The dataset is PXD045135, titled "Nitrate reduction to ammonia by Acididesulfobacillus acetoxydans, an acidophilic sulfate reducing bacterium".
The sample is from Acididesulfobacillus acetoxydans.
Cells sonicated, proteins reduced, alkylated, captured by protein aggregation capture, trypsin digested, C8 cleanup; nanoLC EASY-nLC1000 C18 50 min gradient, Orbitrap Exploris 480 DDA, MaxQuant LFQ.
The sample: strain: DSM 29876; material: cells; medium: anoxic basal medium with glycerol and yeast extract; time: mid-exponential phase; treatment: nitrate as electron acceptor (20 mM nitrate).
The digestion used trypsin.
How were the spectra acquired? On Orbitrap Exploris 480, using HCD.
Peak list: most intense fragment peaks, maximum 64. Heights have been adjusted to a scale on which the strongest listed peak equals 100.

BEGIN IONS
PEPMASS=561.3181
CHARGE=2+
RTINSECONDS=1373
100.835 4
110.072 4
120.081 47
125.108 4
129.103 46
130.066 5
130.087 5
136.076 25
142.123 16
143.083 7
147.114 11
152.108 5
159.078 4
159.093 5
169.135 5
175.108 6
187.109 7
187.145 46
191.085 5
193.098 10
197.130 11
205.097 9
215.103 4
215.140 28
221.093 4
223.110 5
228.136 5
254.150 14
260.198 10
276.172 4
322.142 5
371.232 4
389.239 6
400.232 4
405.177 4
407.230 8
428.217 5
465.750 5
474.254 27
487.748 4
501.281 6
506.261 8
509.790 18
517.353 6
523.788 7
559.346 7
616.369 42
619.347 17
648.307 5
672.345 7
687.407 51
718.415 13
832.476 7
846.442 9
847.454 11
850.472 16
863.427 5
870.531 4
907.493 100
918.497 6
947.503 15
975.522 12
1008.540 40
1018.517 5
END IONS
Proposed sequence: LTGYAGGLELK
Confidence: secure
Modified residues: none; Error: +7.9 ppm; Explained intensity: 60%; Bonds covered: 9 of 10; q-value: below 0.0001; Taxon: Acididesulfobacillus acetoxydans; Order not fixed by the main ion series: G7-L8
Identified fragments: 147.114 y1; 260.198 y2; 389.239 y3; 559.346 y5; 616.369 y6; 687.407 y7; 850.472 y8; 907.493 y9; 1008.540 y10; 215.140 b2; 506.261 b5; 975.522 b10; 129.103 y1-H2O; 130.087 y1-NH3; 371.232 y3-H2O; 197.130 b2-H2O; 254.150 b3-H2O; 187.145 a2; 159.078 internal TG; 193.098 internal GY-CO; 221.093 internal GY; 228.136 internal GGL; 322.142 internal TGY; 136.076 imm(Y)